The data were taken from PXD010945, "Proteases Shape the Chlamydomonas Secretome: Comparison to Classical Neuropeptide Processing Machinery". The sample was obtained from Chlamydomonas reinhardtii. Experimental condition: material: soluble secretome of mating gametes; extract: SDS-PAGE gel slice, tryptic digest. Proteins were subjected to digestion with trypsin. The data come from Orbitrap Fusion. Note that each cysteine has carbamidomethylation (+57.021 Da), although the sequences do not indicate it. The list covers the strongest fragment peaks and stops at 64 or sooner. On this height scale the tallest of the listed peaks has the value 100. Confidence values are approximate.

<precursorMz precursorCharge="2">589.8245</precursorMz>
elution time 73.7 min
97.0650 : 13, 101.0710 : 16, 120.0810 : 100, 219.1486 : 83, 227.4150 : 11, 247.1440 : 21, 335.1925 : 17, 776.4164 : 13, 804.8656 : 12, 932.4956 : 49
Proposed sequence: FVGVQVDVTSK - good
Molecular formula: C53H87N13O17 | Monoisotopic mass: 1177.6343 Da | Mass error: +0.1 ppm | Share of listed intensity explained: 89% | Cleavages seen: 3 of 10 | Protein match: Phototropin (PHOT, Q8LPD9) | Position in protein: 116-126 | Species: Chlamydomonas reinhardtii | Measured neutral mass: 1177.634 Da | Order taken from the database: F1-V2, G3-V4, Q5-V8, T9-K11
Matched peaks:
97.0650 : 13 <?>, 101.0710 : 16 <Q immonium>, 120.0810 : 100 <F immonium>, 219.1486 : 83 <a(2)>, 227.4150 : 11 <?>, 247.1440 : 21 <b(2)>, 335.1925 : 17 <y(3)>, 776.4164 : 13 <y(7)>, 804.8656 : 12 <?>, 932.4956 : 49 <y(9)>